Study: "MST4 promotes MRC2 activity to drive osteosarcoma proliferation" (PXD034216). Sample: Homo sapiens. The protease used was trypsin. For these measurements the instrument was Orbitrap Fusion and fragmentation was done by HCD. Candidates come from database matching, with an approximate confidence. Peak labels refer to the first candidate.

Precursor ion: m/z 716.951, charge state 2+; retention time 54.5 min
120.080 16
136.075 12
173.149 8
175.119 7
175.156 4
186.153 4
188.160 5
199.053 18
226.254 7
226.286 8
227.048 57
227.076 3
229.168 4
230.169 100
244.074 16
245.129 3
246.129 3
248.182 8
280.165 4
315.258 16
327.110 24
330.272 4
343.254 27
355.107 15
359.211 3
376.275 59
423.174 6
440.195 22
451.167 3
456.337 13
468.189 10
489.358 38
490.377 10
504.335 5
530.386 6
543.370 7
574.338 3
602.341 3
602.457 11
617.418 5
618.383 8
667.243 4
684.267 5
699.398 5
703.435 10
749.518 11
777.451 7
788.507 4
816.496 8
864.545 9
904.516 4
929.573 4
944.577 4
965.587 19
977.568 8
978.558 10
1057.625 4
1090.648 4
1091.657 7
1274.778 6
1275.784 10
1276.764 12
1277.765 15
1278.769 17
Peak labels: 376.275 = y1+, 504.335 = y2+, 617.418 = y3+, 777.451 = y4+, 977.568 = y6+, 1090.648 = y7+, 343.254 = b1+, 456.337 = b2+, 543.370 = b3+, 816.496 = b5+, 929.573 = b6+, 1057.625 = b7+, 315.258 = a1+, 230.169 = cleaved tag
What it could be: {"[TMT6plex]-LLSLC[Carbamidomethyl]LQK[TMT6plex]": "99%"}
Modifications: a TMT 6/10/11-plex tag on the N-terminus, carbamidomethylation on C5 and a TMT 6/10/11-plex tag on K8 | Calculated monoisotopic mass: 1431.8889 Da | Intensity explained: 35% | Bonds covered: 7 of 7 | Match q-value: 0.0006 | Protein: STE20/SPS1-related proline-alanine-rich protein kinase (STK39, Q9UEW8) | Location: 313-320 | Observed mass: 1431.887 Da | Order not fixed by the main ion series: none